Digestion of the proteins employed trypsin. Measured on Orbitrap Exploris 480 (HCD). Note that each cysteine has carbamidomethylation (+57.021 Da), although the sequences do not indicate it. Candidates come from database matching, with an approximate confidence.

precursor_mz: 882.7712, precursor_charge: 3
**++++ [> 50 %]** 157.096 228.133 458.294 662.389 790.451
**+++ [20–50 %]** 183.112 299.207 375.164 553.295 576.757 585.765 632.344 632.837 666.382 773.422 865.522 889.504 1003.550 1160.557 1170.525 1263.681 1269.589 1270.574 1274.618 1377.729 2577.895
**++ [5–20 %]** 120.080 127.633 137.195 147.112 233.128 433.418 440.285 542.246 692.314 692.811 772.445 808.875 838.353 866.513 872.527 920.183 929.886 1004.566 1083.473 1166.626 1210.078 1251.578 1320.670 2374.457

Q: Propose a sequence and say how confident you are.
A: VGAVDM(ox)TQHQSVGGPYNVQGFPTLK (99%)

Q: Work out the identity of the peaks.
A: 120.080 (F immonium) | 147.112 (y1) | 157.096 (b2) | 228.133 (b3) | 375.164 (int PYN) | 440.285 (y4-H2O) | 458.294 (y4) | 542.246 (b10(2+)) | 576.757 (b11-H2O(2+)) | 585.765 (b11(2+)) | 632.344 (y11(2+)) | 662.389 (y6) | 692.314 (b14(2+)) | 692.811 (b14(2+)+i) | 772.445 (y7-H2O) | 773.422 (y7-NH3) | 790.451 (y7) | 889.504 (y8) | 1003.550 (y9) | 1083.473 (b10) | 1160.557 (y21(2+)) | 1166.626 (y10) | 1170.525 (b11) | 1210.078 (y22(2+)) | 1251.578 (b12-H2O) | 1263.681 (y11) | 1269.589 (b12) | 1320.670 (y12) | 1377.729 (y13)

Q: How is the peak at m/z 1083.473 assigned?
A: The annotation at m/z 1083.473 is b10, which stands for the first 10 residues (VGAVDMTQHQ), charge 1+.